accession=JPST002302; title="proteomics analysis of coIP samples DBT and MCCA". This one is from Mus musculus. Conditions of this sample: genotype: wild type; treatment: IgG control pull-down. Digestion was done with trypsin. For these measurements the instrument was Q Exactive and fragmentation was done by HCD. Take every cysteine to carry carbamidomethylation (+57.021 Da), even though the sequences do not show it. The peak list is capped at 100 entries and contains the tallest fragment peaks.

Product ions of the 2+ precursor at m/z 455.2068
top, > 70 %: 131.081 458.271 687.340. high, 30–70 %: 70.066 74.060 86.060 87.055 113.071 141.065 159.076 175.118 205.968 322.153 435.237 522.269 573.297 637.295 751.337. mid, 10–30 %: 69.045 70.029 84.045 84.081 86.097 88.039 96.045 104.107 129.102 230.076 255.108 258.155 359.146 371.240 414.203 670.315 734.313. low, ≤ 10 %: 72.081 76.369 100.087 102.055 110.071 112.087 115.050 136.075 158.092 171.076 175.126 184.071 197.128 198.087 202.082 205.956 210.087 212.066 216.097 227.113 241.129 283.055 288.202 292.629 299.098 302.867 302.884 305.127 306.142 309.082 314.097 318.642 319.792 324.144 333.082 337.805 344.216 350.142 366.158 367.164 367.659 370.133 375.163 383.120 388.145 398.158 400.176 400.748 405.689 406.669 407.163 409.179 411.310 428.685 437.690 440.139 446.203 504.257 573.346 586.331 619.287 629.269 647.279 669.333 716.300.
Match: GTNDSLM[Oxidation]R (prob. 99%)
Mods: oxidation on M7
Chemical formula: C34H60N12O15S
Intensity explained: 60%
Cleavages seen: 6 of 7
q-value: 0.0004
Species: Mus musculus
Residues the ladder does not order: G1-T2
Marked peaks: 74.060: immonium T; 86.097: immonium L/I; 87.055: immonium N; 88.039: immonium D; 112.087: immonium R-NH3; 131.081: a2; 141.065: b2-H2O; 158.092: y1-NH3; 159.076: b2; 175.118: y1; 255.108: b3-H2O; 258.155: y2-CH4SO; 305.127: y2-NH3; 322.153: y2; 367.164: y6-H2O^2+; 367.659: y6-NH3^2+; 370.133: b4-H2O; 371.240: y3-CH4SO; 388.145: b4; 435.237: y3; 446.203: p-H2O^2+; 458.271: y4-CH4SO; 504.257: y4-H2O; 522.269: y4; 573.297: y5-CH4SO; 619.287: y5-H2O; 637.295: y5; 687.340: y6-CH4SO; 734.313: y6-NH3; 751.337: y6